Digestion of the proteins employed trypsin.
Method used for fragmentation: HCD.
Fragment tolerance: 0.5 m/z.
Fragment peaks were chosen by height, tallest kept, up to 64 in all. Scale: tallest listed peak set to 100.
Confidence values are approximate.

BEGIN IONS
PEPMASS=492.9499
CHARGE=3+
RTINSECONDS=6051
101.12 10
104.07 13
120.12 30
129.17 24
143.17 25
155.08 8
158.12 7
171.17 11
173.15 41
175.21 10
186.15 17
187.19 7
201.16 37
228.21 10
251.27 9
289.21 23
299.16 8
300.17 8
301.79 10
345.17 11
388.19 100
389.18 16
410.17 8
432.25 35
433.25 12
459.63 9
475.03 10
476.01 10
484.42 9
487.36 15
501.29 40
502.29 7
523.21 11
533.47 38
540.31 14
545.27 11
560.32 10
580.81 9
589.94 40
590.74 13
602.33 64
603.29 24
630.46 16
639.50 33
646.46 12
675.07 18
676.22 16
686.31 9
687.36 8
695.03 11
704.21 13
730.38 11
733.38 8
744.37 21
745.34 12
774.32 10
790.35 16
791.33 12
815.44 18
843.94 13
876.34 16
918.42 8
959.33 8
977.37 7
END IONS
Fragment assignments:
| m/z | ion |
|---|---|
| 104.07 | Imm-M |
| 120.12 | Imm-F |
| 129.17 | b2++ |
| 173.15 | y3++ |
| 175.21 | y1+ |
| 301.79 | y6++ |
| 345.17 | y3+ |
| 410.17 | b4-NH3+ |
| 432.25 | y4+ |
| 433.25 | y4+ isotope |
| 523.21 | b10++ or b5-NH3+ |
| 540.31 | b5+ |
| 545.27 | y5+ |
| 602.33 | y6+ |
| 603.29 | y6+ isotope |
| 646.46 | y13++ |
| 733.38 | y7+ |
| 744.37 | b7+ |
| 745.34 | b7+ isotope |
| 790.35 | y8+ |
Best match: K(cam)AGLLFGMGLSGIR
How sure: 0.65
Not ruled out: (cam)-KAGLLFGMGLSGIR, probability 0.05
Same sequence; the site is what is uncertain.
Neutral mass: 1475.828 Da